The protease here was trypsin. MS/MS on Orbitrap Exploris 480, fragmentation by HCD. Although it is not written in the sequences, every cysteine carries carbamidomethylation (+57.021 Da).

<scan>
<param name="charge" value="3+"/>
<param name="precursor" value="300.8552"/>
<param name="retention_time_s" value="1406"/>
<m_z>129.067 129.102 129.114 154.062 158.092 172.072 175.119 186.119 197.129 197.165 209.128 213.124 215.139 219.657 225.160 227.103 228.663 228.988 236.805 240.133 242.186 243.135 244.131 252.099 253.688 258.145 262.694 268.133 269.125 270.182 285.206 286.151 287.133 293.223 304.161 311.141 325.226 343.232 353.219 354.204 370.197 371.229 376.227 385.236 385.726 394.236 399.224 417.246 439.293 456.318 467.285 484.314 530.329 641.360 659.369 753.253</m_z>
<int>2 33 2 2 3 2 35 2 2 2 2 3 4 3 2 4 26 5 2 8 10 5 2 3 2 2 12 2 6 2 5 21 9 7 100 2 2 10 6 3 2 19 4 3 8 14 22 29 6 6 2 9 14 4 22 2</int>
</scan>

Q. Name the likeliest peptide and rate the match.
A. LKEIIER
Reliability: near certain, 99%

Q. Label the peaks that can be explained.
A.
mz,ion
304.16,y2
175.12,y1
417.25,y3
659.37,y5
286.15,y2-H2O
371.23,b3
530.33,y4
394.24,y6++
242.19,b2
343.23,a3
484.31,b4
287.13,y2-NH3
385.73,y6-NH3++
240.13,int. KE-H2O
456.32,a4
353.22,b3-H2O
243.14,int. EI
641.36,y5-H2O
215.14,int. EI-CO
354.20,b3-NH3
158.09,y1-NH3
385.24,y6-H2O++
129.11,Imm-R
225.16,b2-NH3
258.15,int. KE
467.29,b4-NH3
209.13,y3++
186.12,b3++

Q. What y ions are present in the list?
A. y1, y2, y3, y4, y5 and y6.

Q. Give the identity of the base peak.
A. Ion: y2. m/z: 304.161. Corresponds to the last 2 residues (ER), charge 1+.